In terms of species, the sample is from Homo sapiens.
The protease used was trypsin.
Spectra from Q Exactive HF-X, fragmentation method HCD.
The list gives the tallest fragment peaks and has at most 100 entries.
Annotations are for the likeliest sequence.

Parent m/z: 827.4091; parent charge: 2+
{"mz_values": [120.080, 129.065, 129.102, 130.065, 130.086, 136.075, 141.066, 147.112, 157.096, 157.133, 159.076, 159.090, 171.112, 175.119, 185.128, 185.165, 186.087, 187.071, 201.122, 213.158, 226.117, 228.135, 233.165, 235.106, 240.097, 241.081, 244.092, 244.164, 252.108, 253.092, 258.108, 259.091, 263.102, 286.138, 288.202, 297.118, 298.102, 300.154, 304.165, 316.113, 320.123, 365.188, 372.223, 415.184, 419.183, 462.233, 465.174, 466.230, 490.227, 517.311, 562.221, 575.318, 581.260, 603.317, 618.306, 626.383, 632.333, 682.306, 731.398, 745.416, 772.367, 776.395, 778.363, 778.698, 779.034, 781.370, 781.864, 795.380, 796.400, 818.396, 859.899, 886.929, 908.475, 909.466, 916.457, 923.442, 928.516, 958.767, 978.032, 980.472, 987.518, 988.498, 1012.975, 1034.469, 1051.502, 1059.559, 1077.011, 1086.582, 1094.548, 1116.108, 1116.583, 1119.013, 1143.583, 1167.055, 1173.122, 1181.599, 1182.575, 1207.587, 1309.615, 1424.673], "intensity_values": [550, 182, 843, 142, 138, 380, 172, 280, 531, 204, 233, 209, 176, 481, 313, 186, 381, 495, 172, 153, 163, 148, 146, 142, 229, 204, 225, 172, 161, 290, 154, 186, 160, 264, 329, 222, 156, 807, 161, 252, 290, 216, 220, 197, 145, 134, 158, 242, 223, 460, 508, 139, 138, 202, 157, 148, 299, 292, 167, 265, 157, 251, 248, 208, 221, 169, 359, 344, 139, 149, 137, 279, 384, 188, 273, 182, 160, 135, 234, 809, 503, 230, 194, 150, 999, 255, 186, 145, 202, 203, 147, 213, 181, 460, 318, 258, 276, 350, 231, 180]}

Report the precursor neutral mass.
From (m/z − 1.00728) × 2 we get 1652.804 Da.

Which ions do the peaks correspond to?
ion	m/z
y1 +K	147.112
y3 +M(ox)A	365.188
y4 +T	466.230
y5 +D	581.260
y6 +T	682.306
y7 +L	795.380
y8 +Q	923.442
y8++	462.233
y9 +G	980.472
y10 +A	1051.502
y12 +GV	1207.587
b2 +LA	185.128
b3 +D	300.154
b6 +FGV	603.317
y1-H2O	129.102
y1-NH3	130.086
y2-NH3	201.122
y6-CH4SO	618.306
y7-NH3	778.363
y10-NH3	1034.469
y11-CH4SO	1086.582
a2	157.133
a6	575.318
precursor-H2O++	818.396
GVA internal	228.135
FGV internal	304.165
DFG internal	320.123
Imm-F	120.080

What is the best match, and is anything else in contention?
LADFGVAGQLTDTM(ox)AK
Confidence: 99%